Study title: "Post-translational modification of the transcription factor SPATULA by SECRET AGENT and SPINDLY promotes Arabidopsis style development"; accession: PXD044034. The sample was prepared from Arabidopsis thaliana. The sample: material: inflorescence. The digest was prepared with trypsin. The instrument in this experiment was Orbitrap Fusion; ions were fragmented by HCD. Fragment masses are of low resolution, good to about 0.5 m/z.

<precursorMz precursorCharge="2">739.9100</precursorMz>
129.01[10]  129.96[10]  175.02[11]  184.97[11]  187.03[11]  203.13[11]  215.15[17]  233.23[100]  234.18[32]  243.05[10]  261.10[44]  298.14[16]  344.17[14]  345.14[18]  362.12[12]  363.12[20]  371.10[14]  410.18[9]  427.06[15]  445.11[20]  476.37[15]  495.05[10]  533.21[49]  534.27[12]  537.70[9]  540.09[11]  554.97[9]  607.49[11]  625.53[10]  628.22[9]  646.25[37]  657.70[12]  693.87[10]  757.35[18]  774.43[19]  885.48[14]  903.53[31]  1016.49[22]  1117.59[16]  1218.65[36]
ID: FLTTLEQLGLESK
Estimated probability: 0.99
Could also be: none
Modifications: none | Chemical formula: C67H111N15O22 | Calculated mass: 1477.8028 Da | Mass error: +1.8 ppm | Explained intensity: 69% | Bonds covered: 9 of 12 | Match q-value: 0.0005 | Order not fixed by the main ion series: F1-L2, E11-K13
Fragment annotation: 233.23 -> a2, 533.21 -> y5, 261.10 -> b2, 646.25 -> y6, 1218.65 -> y11, 903.53 -> y8, 1016.49 -> y9, 363.12 -> y3, 445.11 -> b4-H2O, 774.43 -> y7, 345.14 -> y3-H2O or b3-NH3, 757.35 -> y7-NH3, 1117.59 -> y10, 476.37 -> y4, 885.48 -> y8-H2O, 344.17 -> b3-H2O, 362.12 -> b3, 534.27 -> y5 iso1, 129.96 -> y1-NH3, 129.01 -> y1-H2O, 243.05 -> b2-H2O